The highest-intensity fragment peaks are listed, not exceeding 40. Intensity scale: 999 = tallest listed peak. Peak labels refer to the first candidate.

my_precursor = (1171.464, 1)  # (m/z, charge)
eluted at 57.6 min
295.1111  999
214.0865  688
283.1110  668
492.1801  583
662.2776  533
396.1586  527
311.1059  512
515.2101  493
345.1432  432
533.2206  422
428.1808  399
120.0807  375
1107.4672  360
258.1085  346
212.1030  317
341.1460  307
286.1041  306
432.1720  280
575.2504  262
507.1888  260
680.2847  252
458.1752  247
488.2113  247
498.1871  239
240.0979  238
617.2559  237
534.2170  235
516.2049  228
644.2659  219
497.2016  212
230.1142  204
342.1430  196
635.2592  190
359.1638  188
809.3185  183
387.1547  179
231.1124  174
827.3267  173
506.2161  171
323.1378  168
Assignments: 345.14 is y2 | 492.18 is y3 | 432.17 is b4 | 533.22 is b5 | 680.28 is b6 | 827.33 is b7 | 428.18 is y3-CH4SO | 575.25 is y4-CH4SO | 515.21 is b5-H2O | 662.28 is b6-H2O | 809.32 is b7-H2O | 1107.47 is parent-CH4SO | 396.16 is int(TFM(ox)) | 458.18 is int(FM(ox)Y) | 120.08 is imm(F)
What it could be:
1) SSEQTFM(ox)YY, 99%
Modified residues: oxidation on M7; Chemical formula: C52H70N10O19S; Organism: Homo sapiens; Measured neutral mass: 1170.457 Da

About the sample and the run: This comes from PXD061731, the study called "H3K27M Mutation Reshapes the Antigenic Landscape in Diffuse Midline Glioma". The sample was taken from Homo sapiens. The study asks how the H3K27M histone mutation shapes HLA class I peptide presentation in paediatric diffuse midline glioma. Patient-derived H3K27M-mutant cell lines and isogenic lines with the mutant allele knocked out were profiled by immunopeptidomics, basal and after IFN-gamma stimulation. This subset holds the untreated BT245 parental and knockout samples, each as two acetonitrile fraction pools. Experimental condition: strain: BT245; material: cells; genotype: H3K27M mutant (parental); health: diffuse midline glioma, H3K27-altered; treatment: untreated; medium: tumour stem medium; extract: HLA class I immunoprecipitation (W6/32). Data were acquired on peptides that had not been treated with a protease. MS/MS on Orbitrap Exploris 480, fragmentation by HCD.